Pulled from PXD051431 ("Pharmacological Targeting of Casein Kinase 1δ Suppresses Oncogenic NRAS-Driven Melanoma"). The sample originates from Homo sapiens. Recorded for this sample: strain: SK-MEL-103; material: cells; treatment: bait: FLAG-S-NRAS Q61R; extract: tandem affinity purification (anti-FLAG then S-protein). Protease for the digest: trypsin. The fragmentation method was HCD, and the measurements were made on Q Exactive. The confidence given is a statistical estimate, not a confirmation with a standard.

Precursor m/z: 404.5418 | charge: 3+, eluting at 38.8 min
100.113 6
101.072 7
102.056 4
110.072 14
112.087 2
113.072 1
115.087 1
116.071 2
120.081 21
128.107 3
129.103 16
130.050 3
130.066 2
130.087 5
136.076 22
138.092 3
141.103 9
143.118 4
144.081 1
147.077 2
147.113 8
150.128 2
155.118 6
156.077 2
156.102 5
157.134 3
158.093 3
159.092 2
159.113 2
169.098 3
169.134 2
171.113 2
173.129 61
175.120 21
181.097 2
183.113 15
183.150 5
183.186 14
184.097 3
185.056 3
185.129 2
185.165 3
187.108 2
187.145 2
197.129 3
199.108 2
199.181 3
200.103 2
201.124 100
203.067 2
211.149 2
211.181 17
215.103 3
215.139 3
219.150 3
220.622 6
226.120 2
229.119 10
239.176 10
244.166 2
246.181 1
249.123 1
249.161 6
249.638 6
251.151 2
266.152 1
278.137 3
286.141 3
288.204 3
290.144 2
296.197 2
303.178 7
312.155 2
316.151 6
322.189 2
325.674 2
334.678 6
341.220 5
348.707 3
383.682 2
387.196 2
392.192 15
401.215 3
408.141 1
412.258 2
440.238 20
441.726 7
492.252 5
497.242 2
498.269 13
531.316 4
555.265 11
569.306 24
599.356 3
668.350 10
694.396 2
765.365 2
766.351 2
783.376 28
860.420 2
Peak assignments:
y1 175.12
y2 303.18
y3 440.24
y3^2+ 220.62
y4 555.27
y4^2+ 278.14
y5 668.35
y5^2+ 334.68
y6 783.38
y6^2+ 392.19
y7^2+ 441.73
y8^2+ 492.25
b2 229.12
y1-NH3 158.09
y5-H2O^2+ 325.67
y6-H2O 765.37
y6-NH3 766.35
y6-NH3^2+ 383.68
b3-H2O 312.16
a2 201.12
TVD internal 316.15
Imm-Q 101.07
Imm-H 110.07
Imm-R-NH3 112.09
Sequences that fit:
* DLTVDLDHQR (0.99)
Molecular formula: C50H82N16O19; Theoretical neutral mass: 1210.5942 Da; Mass error: +7.7 ppm; Matched intensity: 42%; Cleavages seen: 8 of 9; From protein: Myosin-10 (MYH10, P35580); Protein's organism: Homo sapiens; Neutral mass: 1210.604 Da; Termini: one end was not made by the enzyme; Order taken from the database: D1-L2